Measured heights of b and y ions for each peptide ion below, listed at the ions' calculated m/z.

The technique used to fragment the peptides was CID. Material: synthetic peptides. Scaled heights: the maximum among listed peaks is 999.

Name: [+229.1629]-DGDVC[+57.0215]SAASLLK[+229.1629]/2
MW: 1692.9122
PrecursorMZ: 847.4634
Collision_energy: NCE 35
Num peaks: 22
345.197 130 b1
376.276 320 y1
402.219 40 b2
489.360 250 y2
517.246 999 b3
602.444 150 y3
616.314 180 b4
689.476 310 y4
760.513 280 y5
776.345 170 b5
831.550 160 y6
863.377 100 b6
918.582 240 y7
934.414 210 b7
1005.451 280 b8
1078.613 350 y8
1092.483 180 b9
1177.681 799 y9
1205.567 160 b10
1292.708 40 y10
1318.651 260 b11
1349.730 230 y11

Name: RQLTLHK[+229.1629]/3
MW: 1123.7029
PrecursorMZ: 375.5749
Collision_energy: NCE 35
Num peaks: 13
188.642 20 y1(2+)
250.153 30 b4(2+)
257.171 999 y2(2+)
285.167 30 b2
313.713 130 y3(2+)
364.237 220 y4(2+)
398.251 60 b3
420.779 80 y5(2+)
484.808 90 y6(2+)
499.299 160 b4
513.335 220 y2
612.383 500 b5
626.419 10 y3

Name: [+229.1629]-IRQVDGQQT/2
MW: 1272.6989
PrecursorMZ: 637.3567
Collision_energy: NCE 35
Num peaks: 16
248.124 70 y2
343.254 20 b1
376.183 20 y3
421.258 979 b5(2+)
433.204 20 y4
449.769 60 b6(2+)
499.355 90 b2
513.798 150 b7(2+)
548.231 80 y5
577.828 999 b8(2+)
726.482 60 b4
775.358 20 y7
841.509 240 b5
898.531 10 b6
931.459 50 y8
1026.589 110 b7

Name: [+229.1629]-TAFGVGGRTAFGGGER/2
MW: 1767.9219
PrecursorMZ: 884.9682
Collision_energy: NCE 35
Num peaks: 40
331.218 96 b1
402.255 164 b2
418.204 27 y4
475.226 110 y5
488.282 41 b8(2+)
504.254 14 y10(2+)
532.765 14 y11(2+)
538.806 27 b9(2+)
549.323 137 b3
574.325 27 b10(2+)
582.299 14 y12(2+)
606.345 205 b4
610.810 55 y13(2+)
622.294 137 y6
647.859 68 b11(2+)
676.370 41 b12(2+)
684.344 164 y14(2+)
693.331 192 y7
704.880 150 b13(2+)
705.413 219 b5
719.863 96 y15(2+)
733.391 68 b14(2+)
762.435 233 b6
794.379 260 y8
797.912 848 b15(2+)
819.456 260 b7
950.480 41 y9
975.557 205 b8
1064.523 123 y11
1076.605 82 b9
1147.642 96 b10
1163.592 41 y12
1220.613 55 y13
1294.711 137 b11
1351.732 82 b12
1367.682 68 y14
1408.753 82 b13
1438.719 55 y15
1465.775 14 b14
1594.818 999 b15

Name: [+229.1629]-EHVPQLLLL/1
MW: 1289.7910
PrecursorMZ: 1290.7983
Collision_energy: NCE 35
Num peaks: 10
496.272 330 b2
595.340 999 b3
692.393 10 b4
696.465 130 y6
795.534 30 y7
820.451 110 b5
932.593 110 y8
933.536 290 b6
1046.620 579 b7
1159.704 749 b8

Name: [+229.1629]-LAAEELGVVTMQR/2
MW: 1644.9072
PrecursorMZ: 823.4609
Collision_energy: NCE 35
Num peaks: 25
343.254 394 b1
395.716 15 y7(2+)
414.291 288 b2
434.218 61 y3
485.328 166 b3
516.779 15 y9(2+)
535.266 182 y4
614.371 500 b4
616.819 106 y11(2+)
634.334 303 y5
652.337 166 y12(2+)
733.403 166 y6
743.414 999 b5
790.424 787 y7
856.498 681 b6
903.508 530 y8
913.519 484 b7
1012.588 379 b8
1032.551 409 y9
1111.656 363 b9
1161.593 318 y10
1212.704 136 b10
1232.630 545 y11
1303.667 908 y12
1471.803 76 b12

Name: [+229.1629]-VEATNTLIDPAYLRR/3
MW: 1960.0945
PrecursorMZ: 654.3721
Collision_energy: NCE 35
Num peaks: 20
388.232 999 y6(2+)
445.746 10 y7(2+)
458.281 10 b2
529.318 20 b3
558.830 10 y9(2+)
607.367 20 y4
609.354 10 y10(2+)
630.366 30 b4
678.405 10 y5
716.899 10 y12(2+)
744.409 20 b5
752.418 10 y13(2+)
775.457 40 y6
816.939 10 y14(2+)
845.457 20 b6
890.484 10 y7
893.999 60 b14(2+)
958.541 20 b7
1071.625 10 b8
1186.652 280 b9